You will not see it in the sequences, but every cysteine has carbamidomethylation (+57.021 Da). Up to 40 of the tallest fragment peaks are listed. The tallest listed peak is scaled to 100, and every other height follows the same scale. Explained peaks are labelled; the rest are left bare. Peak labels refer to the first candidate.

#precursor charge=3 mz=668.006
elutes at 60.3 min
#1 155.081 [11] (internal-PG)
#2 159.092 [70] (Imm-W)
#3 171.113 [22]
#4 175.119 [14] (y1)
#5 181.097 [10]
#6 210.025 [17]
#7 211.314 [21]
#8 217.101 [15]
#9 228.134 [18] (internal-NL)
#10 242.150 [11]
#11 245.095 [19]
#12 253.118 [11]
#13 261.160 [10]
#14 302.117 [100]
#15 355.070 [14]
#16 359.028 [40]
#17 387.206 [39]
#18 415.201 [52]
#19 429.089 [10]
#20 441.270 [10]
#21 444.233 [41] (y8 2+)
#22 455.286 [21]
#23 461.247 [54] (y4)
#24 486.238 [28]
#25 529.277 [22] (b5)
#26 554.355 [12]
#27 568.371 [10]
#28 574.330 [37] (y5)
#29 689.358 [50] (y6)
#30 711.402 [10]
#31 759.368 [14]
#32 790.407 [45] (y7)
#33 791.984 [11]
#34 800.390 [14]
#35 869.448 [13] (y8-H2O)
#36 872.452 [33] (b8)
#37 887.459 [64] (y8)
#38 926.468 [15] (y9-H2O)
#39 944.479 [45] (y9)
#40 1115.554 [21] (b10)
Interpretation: IPGFNLTEWGPTDLSQAR (very high)
PTMs: none; Chemical formula: C90H136N24O28; Cleavages seen: 9 of 17; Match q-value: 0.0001; Taxon: Synechocystis sp.

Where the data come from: The sample analysed here came from Synechocystis sp. PCC 6803 substr. GT-I. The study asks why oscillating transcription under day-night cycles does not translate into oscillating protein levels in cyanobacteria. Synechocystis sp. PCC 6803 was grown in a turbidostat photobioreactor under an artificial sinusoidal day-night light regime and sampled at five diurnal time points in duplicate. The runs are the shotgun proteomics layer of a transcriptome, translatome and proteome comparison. The sample: strain: PCC 6803 substrain GT-I; material: cells; medium: BG-11; setting: turbidostat photobioreactor, artificial day-night light regime, 7% CO2. The sample was digested using trypsin. For these measurements the instrument was Q Exactive HF and fragmentation was done by HCD.